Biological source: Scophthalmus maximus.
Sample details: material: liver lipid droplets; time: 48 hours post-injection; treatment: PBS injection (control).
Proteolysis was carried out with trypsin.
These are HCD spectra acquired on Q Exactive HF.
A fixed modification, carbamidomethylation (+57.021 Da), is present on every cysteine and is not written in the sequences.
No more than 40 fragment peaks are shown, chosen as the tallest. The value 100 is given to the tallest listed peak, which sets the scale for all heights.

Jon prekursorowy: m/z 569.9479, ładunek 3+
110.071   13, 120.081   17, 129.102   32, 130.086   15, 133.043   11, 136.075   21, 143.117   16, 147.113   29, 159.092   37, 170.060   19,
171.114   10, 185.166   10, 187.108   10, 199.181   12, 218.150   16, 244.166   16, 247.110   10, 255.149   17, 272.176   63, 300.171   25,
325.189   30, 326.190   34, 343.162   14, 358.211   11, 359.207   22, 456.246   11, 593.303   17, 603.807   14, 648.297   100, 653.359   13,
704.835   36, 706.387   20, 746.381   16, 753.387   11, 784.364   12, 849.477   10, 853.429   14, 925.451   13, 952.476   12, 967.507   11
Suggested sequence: WILPGEIDHADNEAK [0.90]
Mods: none
Elemental formula: C76H114N20O25
Mass error: -2.6 ppm
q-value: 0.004
Specificity: one end was not made by the enzyme
Stretches of unproven order: W1-I2, P4-D8, H9-E13
What each peak is:
mz,ion
110.071,immonium H
129.102,y1-H2O
130.086,y1-NH3
147.113,y1
159.092,immonium W
218.150,y2
272.176,a2
300.171,b2
648.297,y12 2+
704.835,y13 2+
784.364,y7